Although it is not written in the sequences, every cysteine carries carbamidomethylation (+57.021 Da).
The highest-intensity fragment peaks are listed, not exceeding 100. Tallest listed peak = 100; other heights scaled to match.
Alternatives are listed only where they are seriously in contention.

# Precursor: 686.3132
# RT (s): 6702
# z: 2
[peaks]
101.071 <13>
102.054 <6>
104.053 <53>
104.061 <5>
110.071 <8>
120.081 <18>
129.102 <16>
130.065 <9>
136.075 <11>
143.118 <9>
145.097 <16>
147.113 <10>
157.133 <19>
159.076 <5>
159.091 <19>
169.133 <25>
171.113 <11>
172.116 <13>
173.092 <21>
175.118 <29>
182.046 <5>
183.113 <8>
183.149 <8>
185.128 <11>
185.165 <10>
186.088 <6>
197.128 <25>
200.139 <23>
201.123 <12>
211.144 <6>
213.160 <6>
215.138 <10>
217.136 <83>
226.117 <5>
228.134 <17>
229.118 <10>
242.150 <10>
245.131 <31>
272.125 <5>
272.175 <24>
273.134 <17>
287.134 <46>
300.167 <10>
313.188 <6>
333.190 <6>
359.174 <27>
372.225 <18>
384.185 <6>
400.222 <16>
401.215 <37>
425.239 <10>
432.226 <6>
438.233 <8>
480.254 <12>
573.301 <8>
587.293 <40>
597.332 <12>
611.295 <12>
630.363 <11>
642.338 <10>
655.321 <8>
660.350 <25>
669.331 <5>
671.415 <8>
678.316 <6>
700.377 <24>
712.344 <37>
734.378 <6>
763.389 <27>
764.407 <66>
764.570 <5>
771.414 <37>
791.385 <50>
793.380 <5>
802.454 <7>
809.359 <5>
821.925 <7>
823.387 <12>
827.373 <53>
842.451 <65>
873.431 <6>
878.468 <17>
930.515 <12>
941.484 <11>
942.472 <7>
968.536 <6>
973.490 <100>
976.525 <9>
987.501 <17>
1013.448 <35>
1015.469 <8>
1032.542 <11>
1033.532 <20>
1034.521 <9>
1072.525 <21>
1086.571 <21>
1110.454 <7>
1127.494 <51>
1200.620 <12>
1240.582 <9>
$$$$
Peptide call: MLNWDTMFASR
Confidence: 99%
Calculated monoisotopic mass: 1370.6111 Da
Mass error: +0.5 ppm
Bond coverage: 9 of 10
Precursor neutral mass: 1370.612 Da
Residues whose order the peaks leave open: A9-S10
Fragment ions:
y1	175.118
y3	333.190
y4	480.254
y5	611.295
y6	712.344
y7	827.373
y8	1013.448
y9	1127.494
y10	1240.582
b2	245.131
b3	359.174
y7-H2O	809.359
a2	217.136
immonium M	104.053
immonium F	120.081
immonium W	159.091
Further peaks fit a co-eluting peptide: TANIMAALWPER [z=2] - b2 173.092, b3 287.134, y3 401.215, y4 587.293, y5 700.377, y6 771.414, y7 842.451, y8 973.490, y9 1086.571, y10 1200.620

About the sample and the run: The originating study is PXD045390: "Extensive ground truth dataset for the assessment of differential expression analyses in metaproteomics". Digested with trypsin. Spectra from Orbitrap Exploris 480, fragmentation method HCD.